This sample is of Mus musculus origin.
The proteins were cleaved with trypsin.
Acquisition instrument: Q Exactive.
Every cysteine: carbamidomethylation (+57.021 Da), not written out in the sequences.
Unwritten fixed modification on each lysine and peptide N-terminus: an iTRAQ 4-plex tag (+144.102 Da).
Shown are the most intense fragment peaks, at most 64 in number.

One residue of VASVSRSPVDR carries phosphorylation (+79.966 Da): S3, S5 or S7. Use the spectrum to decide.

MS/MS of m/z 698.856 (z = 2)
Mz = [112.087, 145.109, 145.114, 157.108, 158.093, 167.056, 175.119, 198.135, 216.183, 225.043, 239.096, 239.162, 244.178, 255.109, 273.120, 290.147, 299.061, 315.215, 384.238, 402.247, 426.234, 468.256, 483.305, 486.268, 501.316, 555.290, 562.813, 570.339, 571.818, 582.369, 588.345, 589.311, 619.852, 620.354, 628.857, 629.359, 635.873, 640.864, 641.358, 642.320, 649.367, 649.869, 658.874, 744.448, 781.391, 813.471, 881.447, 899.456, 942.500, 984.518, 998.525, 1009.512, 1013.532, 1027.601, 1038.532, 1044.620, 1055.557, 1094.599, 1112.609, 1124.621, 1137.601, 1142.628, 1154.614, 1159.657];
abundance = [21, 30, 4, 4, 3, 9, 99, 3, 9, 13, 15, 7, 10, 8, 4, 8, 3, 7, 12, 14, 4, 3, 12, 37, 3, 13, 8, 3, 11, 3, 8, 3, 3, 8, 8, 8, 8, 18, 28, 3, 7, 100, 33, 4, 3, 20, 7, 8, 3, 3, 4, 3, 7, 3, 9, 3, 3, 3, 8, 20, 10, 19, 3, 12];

The residue carrying it is S7: VASVSRS[+79.9663]PVDR. When tested against b5 at 588.345 and b6 at 744.448, the placement at S7 holds and the placement at S5 does not. With the modification on S7 there is a fit to b3 at 402.247, b5 at 588.345 and b6 at 744.448; with it on S3 there is not.

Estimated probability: 0.99
Assigned peaks: 649.869 is prec-H3PO4++; 175.119 is y1; 486.268 is y4; 145.109 is intact tag; 112.087 is immonium R-NH3; 1124.621 is b10-H3PO4; 813.471 is b7-H3PO4; 402.247 is b3; 555.290 is y5-H3PO4; 384.238 is b3-H2O; 483.305 is b4-H2O; 244.178 is b1; 216.183 is a1; 562.813 is b10-H3PO4++; 588.345 is b5; 290.147 is y2; 315.215 is b2; 744.448 is b6; 157.108 is y1-H2O; 273.120 is y2-NH3; 501.316 is b4; 468.256 is y4-H2O; 1055.557 is y10-H3PO4; 570.339 is b5-H2O; 984.518 is y9-H3PO4; 158.093 is y1-NH3